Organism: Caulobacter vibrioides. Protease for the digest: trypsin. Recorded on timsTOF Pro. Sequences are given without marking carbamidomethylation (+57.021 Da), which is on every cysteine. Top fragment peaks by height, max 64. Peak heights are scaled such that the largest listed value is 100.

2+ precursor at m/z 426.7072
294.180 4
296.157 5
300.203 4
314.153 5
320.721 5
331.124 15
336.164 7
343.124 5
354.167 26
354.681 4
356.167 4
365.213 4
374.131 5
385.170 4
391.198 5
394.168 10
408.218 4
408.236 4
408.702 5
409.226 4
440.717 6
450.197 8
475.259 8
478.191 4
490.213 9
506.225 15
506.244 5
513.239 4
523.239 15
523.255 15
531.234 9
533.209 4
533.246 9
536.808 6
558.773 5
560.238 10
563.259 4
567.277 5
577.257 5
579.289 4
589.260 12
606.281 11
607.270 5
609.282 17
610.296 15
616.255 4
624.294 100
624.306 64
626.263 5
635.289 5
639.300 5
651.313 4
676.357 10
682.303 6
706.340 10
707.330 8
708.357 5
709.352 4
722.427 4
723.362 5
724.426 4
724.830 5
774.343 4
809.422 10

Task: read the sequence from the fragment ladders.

Charge 2+ and m/z 426.7072 put the neutral mass of the precursor at 851.400 Da.

Start at 19.018 (water plus a proton) and follow the y series from the C-terminus:
y2 294.180: +275.162 = tentatively F + K, order unknown
y3 408.218: +114.038 = N
y4 523.255: +115.037 = D
y5 624.294: +101.039 = T
y6 723.362: +99.068 = V
Last y ion to MH+: 129.05 = E

So far the sequence reads EVTDN{275.162}, with masses in place of the unread parts.

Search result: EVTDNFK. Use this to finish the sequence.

275.162 = FK (calculated 275.163)
Its calculated mass is 851.402 Da, and the precursor gives 851.400.

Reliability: high
Fragment matches:
y2 294.180
int. TDN 331.124
y3-NH3 391.198
y3 408.218
int. TDNF 478.191
y4-NH3 506.225
y4 523.255
y5-H2O 606.281
y5-NH3 607.270
y5 624.294
y6-NH3 706.340
y6 723.362